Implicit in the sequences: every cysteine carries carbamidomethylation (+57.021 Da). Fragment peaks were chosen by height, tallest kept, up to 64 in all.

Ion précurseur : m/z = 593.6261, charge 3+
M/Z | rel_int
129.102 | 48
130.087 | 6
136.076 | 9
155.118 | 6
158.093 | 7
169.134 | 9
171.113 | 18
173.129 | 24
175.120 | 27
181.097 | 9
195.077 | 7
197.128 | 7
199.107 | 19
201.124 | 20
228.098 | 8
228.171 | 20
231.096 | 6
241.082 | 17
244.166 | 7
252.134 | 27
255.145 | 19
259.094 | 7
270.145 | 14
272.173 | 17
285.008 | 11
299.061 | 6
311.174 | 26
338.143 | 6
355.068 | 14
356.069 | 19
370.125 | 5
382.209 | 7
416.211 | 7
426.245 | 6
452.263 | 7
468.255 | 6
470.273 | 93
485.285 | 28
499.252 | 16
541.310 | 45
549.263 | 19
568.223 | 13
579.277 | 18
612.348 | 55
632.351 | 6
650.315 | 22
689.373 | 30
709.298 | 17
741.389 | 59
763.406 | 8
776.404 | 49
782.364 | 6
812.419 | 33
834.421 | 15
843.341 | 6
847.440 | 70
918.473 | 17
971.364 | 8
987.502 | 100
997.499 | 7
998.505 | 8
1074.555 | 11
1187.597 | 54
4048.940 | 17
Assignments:
ion	m/z
y1	175.120
y2	272.173
y4	470.273
y5	541.310
y6	612.348
y7	741.389
y8	812.419
y10	997.499
y10++	499.252
b2	259.094
b7	782.364
y1-NH3	158.093
y2-NH3	255.145
y4-H2O	452.263
b2-H2O	241.082
b3-H2O	370.125
b5-H2O	568.223
a2	231.096
int(APT-H2O)	252.134
int(APT)	270.145
int(PVN)	311.174
int(PVNA)	382.209
y10 iso1	998.505
Ranked matches:
  EEEPTPVNAAEAAPTPR (high)
Modified residues: none
Chemical formula: C75H119N21O29
Calculated mass: 1777.8483 Da
Precursor mass error: +4.6 ppm
Explained intensity: 40%
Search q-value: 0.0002
Order not shown by the fragments: E3-V7, N8-A9, P14-T15

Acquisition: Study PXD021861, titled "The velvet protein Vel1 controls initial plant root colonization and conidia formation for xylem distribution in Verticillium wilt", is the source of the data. Organism: Verticillium dahliae JR2. The study characterises the four velvet proteins of the plant-pathogenic fungus Verticillium dahliae (Vel1, Vel2, Vel3, Vos1) in development, secondary metabolism and tomato infection. For the proteomics part, GFP-tagged velvet proteins were affinity-purified from vegetative mycelium with GFP-Trap beads and compared with free GFP and wild-type controls to find interaction partners. Sample details: strain: JR2; material: mycelium; medium: potato dextrose medium; time: 72 h growth; extract: GFP-Trap affinity pull-down. The sample was digested using trypsin. Tandem mass spectra were obtained on Q Exactive HF. Note that fragments of known charge are reported as if singly charged.